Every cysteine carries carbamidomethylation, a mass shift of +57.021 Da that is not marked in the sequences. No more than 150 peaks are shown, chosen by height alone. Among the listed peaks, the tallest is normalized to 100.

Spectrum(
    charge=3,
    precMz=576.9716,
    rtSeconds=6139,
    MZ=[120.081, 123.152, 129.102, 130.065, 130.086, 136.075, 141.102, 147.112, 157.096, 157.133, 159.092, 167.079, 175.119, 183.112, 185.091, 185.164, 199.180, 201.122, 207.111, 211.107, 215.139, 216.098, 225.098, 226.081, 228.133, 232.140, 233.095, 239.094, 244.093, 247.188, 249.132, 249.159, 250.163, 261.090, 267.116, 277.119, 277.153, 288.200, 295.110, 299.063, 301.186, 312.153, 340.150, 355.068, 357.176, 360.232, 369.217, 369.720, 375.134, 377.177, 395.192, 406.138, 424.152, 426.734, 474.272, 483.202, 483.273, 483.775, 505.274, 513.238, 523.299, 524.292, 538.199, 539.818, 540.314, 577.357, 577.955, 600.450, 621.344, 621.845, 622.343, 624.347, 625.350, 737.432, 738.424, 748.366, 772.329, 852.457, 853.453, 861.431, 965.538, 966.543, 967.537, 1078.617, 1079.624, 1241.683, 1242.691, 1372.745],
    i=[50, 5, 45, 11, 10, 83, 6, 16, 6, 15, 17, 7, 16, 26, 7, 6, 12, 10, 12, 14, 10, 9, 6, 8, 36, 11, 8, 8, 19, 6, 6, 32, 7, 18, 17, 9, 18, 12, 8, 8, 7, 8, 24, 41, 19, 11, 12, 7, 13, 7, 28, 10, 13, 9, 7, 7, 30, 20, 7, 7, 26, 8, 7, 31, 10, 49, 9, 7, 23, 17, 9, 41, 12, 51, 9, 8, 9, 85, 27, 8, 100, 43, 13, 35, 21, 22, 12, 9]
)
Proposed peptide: LNEMYILDLTYKGR (almost certain)
Calculated monoisotopic mass: 1727.8916 Da
Share of listed intensity explained: 65%
Bond coverage: 12 of 13
Protein match: Inner spore coat protein (BATR1942_18400, A0ABM5M311)
Protein positions: 204-217
Observed mass: 1727.893 Da
Fragment assignments:
  965.538 y8
  852.457 y7
  136.075 immonium Y
  737.432 y6
  966.543 y8 iso1
  624.347 y5
  228.133 b2
  1078.617 y9
  249.159 internal YI-CO
  539.818 y9^2
  483.273 y8^2
  853.453 y7 iso1
  523.299 y4
  340.150 b3-NH3
  621.344 y10^2
  1241.683 y10
  1079.624 y9 iso1
  483.775 y8^2 iso1
  357.176 b3
  244.093 internal NE
  261.090 internal EM
  277.153 internal YI
  621.845 y10^2 iso1
  267.116 internal MY-CO
  175.119 y1
  211.107 b2-NH3
  375.134 internal NEM
  424.152 internal EMY
  369.217 y6^2
  1242.691 y10 iso1
  625.350 y5 iso1
  232.140 y2
  360.232 y3
  215.139 internal LT
  1372.745 y11
  622.343 y10^2 iso2
  426.734 y7^2
  216.098 internal NE-CO
  295.110 internal MY
  226.081 internal NE-H2O
  233.095 internal EM-CO
  369.720 y6^2 iso1
  538.199 internal NEMY
  250.163 internal YI-CO iso1
  474.272 y8-H2O^2

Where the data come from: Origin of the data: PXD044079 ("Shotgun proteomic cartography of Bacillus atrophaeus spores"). Organism(s): Bacillus atrophaeus ATCC 9372. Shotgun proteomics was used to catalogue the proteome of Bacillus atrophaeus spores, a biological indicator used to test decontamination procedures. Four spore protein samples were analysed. Enzyme: trypsin. Mass spectrometer used: Q Exactive HF.